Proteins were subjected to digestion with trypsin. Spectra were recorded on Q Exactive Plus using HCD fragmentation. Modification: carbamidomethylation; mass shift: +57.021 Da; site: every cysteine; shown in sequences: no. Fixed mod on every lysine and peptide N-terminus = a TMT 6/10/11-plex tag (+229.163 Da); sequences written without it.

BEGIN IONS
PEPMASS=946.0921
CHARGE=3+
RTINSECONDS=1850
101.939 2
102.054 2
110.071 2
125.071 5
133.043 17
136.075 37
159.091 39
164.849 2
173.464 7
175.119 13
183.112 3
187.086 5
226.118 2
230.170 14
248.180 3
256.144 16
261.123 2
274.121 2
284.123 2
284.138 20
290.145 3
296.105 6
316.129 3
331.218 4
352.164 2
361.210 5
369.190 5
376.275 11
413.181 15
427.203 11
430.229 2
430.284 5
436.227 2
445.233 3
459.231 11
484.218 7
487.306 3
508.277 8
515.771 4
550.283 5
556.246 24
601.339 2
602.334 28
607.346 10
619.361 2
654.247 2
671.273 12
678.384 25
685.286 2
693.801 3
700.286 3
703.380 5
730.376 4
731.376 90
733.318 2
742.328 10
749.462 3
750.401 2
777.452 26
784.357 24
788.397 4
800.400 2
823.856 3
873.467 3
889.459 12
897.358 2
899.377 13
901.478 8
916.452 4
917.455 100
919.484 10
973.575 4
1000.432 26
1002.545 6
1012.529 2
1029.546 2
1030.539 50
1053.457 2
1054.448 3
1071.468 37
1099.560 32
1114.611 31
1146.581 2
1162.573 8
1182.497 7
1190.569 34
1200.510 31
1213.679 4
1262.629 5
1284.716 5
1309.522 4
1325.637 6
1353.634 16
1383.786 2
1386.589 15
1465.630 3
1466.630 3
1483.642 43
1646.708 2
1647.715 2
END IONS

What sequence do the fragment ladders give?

The precursor sits at m/z 946.0921 with charge 3+, so the neutral mass is 2835.254 Da.

y series, C-terminal residue first, counted from water plus a proton (19.018):
y1 175.119: +156.101 = R
y2 290.145: +115.026 = D
y3 427.203: +137.058 = H
y4 556.246: +129.043 = E
y5 671.273: +115.027 = D
y6 784.357: +113.084 = L/I
y7 899.377: +115.020 = D
y8 1000.432: +101.055 = T
y9 1071.468: +71.036 = A
y10 1200.510: +129.042 = E
y11 1386.589: +186.079 = W
y12 1483.642: +97.053 = P
y13 1646.708: +163.066 = Y
Between the last y ion and the whole peptide (MH+): 1189.55 = a stretch of undetermined residues

b series | from N-terminus | start H+ (1.007):
b1 331.218: +330.211 = T with the terminal +229.16
b2 430.284: +99.066 = V
b3 487.306: +57.022 = G
b4 602.334: +115.028 = D
b5 731.376: +129.042 = E
b6 917.455: +186.079 = W
b7 1030.539: +113.084 = L/I
b8 1190.569: +160.030 = C(+57.02)
b9 1353.634: +163.065 = Y

The peptide assignment is TVGDEWICYPWEATDIDEHDR, for which the calculated mass is 2835.265 Da. Telling L from I takes more than these masses.

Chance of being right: 0.99
Peaks accounted for:
  102.054 E immonium
  110.071 H immonium
  133.043 C(cam) immonium
  136.075 Y immonium
  159.091 W immonium
  175.119 y1+
  230.170 intact tag
  256.144 int(PW-CO)
  261.123 int(YP)
  274.121 int(IC)
  284.138 int(PW)
  290.145 y2+
  316.129 int(EW)
  331.218 b1+
  413.181 int(PWE)
  427.203 y3+
  430.284 b2+
  484.218 int(PWEA)
  487.306 b3+
  556.246 y4+
  602.334 b4+
  654.247 y5-NH3+
  671.273 y5+
  685.286 y11-NH3++
  693.801 y11++
  703.380 a5+
  731.376 b5+
  733.318 y12-H2O++
  742.328 y12++
  784.357 y6+
  823.856 y13++
  889.459 a6+
  899.377 y7+
  917.455 b6+
  1000.432 y8+
  1002.545 a7+
  1012.529 b7-H2O+
  1030.539 b7+
  1053.457 y16++
  1054.448 y9-NH3+
  1071.468 y9+
  1162.573 a8+
  1182.497 y10-H2O+
  1190.569 b8+
  1200.510 y10+
  1325.637 a9+
  1353.634 b9+
  1386.589 y11+
  1465.630 y12-H2O+
  1466.630 y12-H2O+ isotope
  1483.642 y12+
  1646.708 y13+
  1647.715 y13+ isotope